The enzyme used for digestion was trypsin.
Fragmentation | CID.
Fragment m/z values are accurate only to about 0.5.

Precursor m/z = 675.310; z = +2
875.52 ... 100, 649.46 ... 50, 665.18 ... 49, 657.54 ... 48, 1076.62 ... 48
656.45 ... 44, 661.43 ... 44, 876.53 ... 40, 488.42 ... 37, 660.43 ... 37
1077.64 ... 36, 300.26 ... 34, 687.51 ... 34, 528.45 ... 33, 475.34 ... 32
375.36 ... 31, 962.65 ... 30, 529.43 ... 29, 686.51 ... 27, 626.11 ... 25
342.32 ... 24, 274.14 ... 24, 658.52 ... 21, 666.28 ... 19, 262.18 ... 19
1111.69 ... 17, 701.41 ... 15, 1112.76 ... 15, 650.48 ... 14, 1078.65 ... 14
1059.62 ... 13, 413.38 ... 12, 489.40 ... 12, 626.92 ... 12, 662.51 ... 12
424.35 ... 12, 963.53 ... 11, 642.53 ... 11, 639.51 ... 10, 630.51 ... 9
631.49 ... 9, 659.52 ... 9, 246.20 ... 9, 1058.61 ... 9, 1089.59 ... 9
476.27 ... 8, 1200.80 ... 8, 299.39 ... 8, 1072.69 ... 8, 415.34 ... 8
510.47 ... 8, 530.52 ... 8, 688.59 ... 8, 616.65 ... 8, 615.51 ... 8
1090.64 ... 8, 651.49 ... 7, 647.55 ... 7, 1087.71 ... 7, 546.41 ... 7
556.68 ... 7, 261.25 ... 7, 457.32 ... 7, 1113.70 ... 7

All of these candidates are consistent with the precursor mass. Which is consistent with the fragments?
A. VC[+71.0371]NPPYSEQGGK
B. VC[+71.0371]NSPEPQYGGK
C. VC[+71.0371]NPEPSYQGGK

It's B: VC[+71.0371]NSPEPQYGGK.

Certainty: 90%
Assigned peaks:
mz,ion
246.20,a2
261.25,y3
274.14,b2
424.35,y4
457.32,b4-H2O
475.34,b4
476.27,b4 iso1
626.11,y11^2+
649.46,y6
650.48,y6 iso1
701.41,b6
875.52,y8
876.53,y8 iso1
962.65,y9
963.53,y9 iso1
1058.61,y10-H2O
1059.62,y10-NH3
1072.69,b9-NH3
1076.62,y10
1077.64,y10 iso1
1089.59,b9